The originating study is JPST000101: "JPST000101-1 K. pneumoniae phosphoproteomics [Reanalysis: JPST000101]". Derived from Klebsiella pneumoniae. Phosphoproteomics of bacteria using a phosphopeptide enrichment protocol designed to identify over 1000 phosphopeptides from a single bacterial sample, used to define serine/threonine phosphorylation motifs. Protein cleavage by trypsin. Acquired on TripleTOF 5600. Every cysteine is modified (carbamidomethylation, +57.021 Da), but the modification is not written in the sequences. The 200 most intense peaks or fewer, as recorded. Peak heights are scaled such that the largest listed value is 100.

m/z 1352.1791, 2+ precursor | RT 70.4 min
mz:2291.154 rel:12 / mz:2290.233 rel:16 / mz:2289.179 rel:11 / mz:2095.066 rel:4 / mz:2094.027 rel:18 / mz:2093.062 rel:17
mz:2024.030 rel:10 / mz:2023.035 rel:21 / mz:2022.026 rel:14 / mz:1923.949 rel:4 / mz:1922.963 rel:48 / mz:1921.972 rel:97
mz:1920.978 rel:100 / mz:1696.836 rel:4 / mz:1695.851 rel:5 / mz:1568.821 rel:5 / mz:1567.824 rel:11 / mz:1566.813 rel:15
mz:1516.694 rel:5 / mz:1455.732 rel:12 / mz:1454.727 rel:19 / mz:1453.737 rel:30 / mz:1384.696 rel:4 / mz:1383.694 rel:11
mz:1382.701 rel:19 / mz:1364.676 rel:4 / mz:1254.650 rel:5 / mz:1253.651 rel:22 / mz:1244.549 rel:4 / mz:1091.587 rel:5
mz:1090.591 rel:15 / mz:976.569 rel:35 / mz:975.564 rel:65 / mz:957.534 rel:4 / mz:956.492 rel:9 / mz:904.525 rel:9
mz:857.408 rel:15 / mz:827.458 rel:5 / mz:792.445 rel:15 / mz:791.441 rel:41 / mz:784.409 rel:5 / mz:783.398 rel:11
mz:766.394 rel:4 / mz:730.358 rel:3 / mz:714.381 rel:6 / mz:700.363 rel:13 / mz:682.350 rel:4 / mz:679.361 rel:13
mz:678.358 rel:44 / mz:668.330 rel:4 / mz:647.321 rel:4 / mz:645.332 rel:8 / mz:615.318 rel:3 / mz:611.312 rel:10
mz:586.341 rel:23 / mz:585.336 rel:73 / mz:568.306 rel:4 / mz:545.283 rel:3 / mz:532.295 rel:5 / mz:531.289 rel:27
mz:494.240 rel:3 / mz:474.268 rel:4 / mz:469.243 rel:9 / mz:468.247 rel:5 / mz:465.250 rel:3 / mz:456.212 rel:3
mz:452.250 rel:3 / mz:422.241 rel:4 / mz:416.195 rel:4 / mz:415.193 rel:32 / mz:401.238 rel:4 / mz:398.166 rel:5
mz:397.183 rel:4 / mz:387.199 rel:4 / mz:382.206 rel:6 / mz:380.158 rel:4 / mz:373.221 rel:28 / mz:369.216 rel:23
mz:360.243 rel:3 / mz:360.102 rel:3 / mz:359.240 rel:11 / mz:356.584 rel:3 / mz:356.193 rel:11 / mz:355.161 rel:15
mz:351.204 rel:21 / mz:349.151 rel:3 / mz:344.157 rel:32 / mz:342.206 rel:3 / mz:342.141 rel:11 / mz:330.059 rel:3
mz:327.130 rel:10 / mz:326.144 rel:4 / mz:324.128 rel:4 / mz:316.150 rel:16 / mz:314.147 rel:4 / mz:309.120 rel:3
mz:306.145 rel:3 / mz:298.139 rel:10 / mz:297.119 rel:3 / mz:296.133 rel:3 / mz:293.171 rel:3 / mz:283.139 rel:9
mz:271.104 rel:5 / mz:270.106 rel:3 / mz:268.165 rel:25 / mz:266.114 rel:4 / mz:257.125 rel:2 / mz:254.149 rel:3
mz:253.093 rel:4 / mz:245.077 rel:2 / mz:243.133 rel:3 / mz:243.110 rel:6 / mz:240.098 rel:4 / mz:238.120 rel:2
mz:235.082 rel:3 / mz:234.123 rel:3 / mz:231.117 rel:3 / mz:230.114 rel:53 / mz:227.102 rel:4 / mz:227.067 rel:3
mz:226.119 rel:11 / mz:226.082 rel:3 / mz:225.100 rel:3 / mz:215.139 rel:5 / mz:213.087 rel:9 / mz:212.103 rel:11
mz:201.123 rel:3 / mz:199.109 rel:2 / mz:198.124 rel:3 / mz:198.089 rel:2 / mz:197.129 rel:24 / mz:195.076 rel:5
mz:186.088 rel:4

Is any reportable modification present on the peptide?
No modifications to list.

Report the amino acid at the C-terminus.
Arginine, symbol R.

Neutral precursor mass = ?
Result 2702.344 Da; calc: (m/z − 1.00728) × 2.

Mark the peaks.
373.221 (y3 +PTR); 474.268 (y4 +T); 531.289 (y5 +G); 678.358 (y6 +F); 791.441 (y7 +I); 904.525 (y8 +I); 975.564 (y9 +A); 1090.591 (y10 +D); 1253.651 (y11 +Y); 1382.701 (y12 +E); 1453.737 (y13 +A); 1566.813 (y14 +L); 1695.851 (y15 +E); 1920.978 (y17 +PQ); 2022.026 (y18 +T); 2093.062 (y19 +A); 2289.179 (y21 +PV); 230.114 (b2 +TQ); 344.157 (b3 +N); 415.193 (b4 +A); 611.312 (b6 +PV); 682.350 (b7 +A); 783.398 (b8 +T); 356.193 (y3-NH3); 1364.676 (y12-H2O); 212.103 (b2-H2O); 213.087 (b2-NH3); 326.144 (b3-H2O); 327.130 (b3-NH3); 397.183 (b4-H2O); 398.166 (b4-NH3); 494.240 (b5-H2O); 387.199 (a4); 186.088 (int(NA)); 197.129 (int(PV)); 198.124 (int(PQ-CO)); 199.109 (int(TP)); 215.139 (int(EL-CO)); 226.119 (int(PQ)); 243.110 (int(QN)); 243.133 (int(EL)); 268.165 (int(APV)); 283.139 (int(NAP)); 306.145 (int(FGT)); 314.147 (int(QNA)); 355.161 (int(PQE)); 369.216 (int(PVAT)); 382.206 (int(NAPV)); 456.212 (int(TPQE)); 468.247 (int(PQEL)); 668.330 (int(PQELAE)); 231.117 (b2 iso1); 416.195 (b4 iso1); 532.295 (y5 iso1); 679.361 (y6 iso1); 784.409 (b8 iso1); 792.445 (y7 iso1); 976.569 (y9 iso1); 1091.587 (y10 iso1); 1254.650 (y11 iso1); 1383.694 (y12 iso1); 1384.696 (y12 iso2); 1567.824 (y14 iso1); 1568.821 (y14 iso2); 1921.972 (y17 iso1); 1922.963 (y17 iso2); 2023.035 (y18 iso1); 2024.030 (y18 iso2)

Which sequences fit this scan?
TQNAPVATPQELAEYDAIIFGTPTR - 0.90

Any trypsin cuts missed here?
It has none.

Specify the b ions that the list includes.
b2, b3, b4, b6, b7 and b8.